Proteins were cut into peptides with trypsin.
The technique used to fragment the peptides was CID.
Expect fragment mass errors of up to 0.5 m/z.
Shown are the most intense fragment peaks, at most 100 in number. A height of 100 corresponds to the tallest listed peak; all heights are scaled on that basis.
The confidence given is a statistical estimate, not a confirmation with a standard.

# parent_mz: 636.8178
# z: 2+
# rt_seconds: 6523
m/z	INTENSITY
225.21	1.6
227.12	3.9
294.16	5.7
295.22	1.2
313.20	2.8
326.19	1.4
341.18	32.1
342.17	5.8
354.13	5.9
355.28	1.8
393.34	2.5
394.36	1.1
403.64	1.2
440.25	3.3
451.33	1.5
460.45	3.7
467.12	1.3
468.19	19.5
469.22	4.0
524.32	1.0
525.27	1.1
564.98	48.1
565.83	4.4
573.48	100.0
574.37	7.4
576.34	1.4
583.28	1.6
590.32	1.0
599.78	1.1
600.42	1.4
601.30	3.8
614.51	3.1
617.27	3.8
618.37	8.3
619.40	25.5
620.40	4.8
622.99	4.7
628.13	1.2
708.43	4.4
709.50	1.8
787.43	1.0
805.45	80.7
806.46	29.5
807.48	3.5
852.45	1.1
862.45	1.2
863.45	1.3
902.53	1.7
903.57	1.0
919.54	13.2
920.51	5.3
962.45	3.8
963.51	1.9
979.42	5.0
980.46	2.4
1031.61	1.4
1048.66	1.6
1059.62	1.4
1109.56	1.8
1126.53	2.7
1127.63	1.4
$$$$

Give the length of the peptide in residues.
The peptide is 11 residues long.

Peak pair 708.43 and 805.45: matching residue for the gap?
Gap 97.02: proline (P), residue mass 97.05.

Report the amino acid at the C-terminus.
K, that is, lysine.

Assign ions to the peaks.
294.16 is y2, 354.13 is b3, 355.28 is b3 13C, 393.34 is y3, 440.25 is a4, 460.45 is y8(2+), 468.19 is b4, 469.22 is b4 13C, 524.32 is y4, 573.48 is y10(2+), 708.43 is y6, 709.50 is y6 13C, 805.45 is y7, 806.46 is y7 13C, 919.54 is y8, 920.51 is y8 13C, 962.45 is b9-NH3, 963.51 is b9-NH3 13C, 979.42 is b9, 980.46 is b9 13C, 1126.53 is b10

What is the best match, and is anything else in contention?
{"[Formyl]-VPENPPSMVFK": "fairly confident"}

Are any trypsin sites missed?
Zero.

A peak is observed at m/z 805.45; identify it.
You are looking at y7 at m/z 805.45, which corresponds to the last 7 residues (PPSMVFK), charge 1+.

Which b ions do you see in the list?
b3, b4, b9 and b10.

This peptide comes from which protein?
Transgelin (TAGLN, Q01995), residues 79 to 89.